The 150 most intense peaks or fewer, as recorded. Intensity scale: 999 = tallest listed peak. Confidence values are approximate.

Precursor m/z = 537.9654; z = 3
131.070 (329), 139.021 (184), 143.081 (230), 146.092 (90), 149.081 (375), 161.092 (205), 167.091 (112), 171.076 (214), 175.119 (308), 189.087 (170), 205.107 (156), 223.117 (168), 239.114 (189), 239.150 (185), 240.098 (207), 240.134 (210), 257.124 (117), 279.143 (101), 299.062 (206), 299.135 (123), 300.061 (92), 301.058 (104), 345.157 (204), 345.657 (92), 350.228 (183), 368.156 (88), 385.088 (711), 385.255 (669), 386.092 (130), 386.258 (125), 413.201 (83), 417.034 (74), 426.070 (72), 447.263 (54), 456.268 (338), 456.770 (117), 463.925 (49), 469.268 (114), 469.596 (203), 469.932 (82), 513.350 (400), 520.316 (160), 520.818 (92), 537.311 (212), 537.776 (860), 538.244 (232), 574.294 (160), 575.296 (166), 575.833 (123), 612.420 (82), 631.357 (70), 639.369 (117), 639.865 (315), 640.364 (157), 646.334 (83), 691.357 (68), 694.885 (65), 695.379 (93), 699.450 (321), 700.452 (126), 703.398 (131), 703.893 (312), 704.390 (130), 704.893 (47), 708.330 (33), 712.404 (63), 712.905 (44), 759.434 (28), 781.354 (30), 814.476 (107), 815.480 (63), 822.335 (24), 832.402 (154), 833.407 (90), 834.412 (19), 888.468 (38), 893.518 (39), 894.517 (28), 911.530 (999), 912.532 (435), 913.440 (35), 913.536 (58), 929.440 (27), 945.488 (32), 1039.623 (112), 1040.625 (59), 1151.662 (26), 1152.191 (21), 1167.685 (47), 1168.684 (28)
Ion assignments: y1+ +R = 175.119, y3+ +PL = 385.255, y4+ +K = 513.350, y5+ +V = 612.420, y6+ +S = 699.450, y6++ = 350.228, y7+ +D = 814.476, y8+ +P = 911.530, y8++ = 456.268, y9+ +K = 1039.623, y9++ = 520.316, y10+ +Q = 1167.685, y12++ +QQ = 712.404, b2+ +ST = 189.087, b8+ = 913.440, y8-H2O+ = 893.518, y8-H2O++ = 447.263, y10-NH3++ = 575.833, y11-H2O++ = 639.369, y11-NH3++ = 639.865, y12-H2O++ = 703.398, y12-NH3++ = 703.893, b2-H2O+ = 171.076, b3-H2O+ = 299.135, a2+ = 161.092, internal QQ = 257.124, y3+ iso1 = 386.258, y8++ iso1 = 456.770, y9++ iso1 = 520.818, y11-NH3++ iso1 = 640.364, y6+ iso1 = 700.452, y12-NH3++ iso1 = 704.390, y12-NH3++ iso2 = 704.893, y12++ iso1 = 712.905, y7+ iso1 = 815.480, y8-H2O+ iso1 = 894.517, y8+ iso1 = 912.532, y8+ iso2 = 913.536, y9+ iso1 = 1040.625, y10+ iso1 = 1168.684
Leading candidate: STQQQKPDSVKPLR
Confidence in the match: 0.99
Calculated mass: 1610.8740 Da
Matched intensity: 50%
Cleavages seen: 10 of 13

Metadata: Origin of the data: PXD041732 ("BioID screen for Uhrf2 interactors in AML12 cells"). Sample organism: Mus musculus. The sample: strain: AML12; material: hepatocyte cell line cells; genotype: doxycycline-inducible Uhrf2-BioID; treatment: doxycycline + MG-132; dose: doxycycline 10 ug/ml, MG-132 5 uM; medium: DMEM, 10% FBS, 1% penicillin/streptomycin, 50 uM biotin; extract: streptavidin pull-down of biotinylated proteins. Digestion was done with trypsin. Source instrument: Q Exactive HF.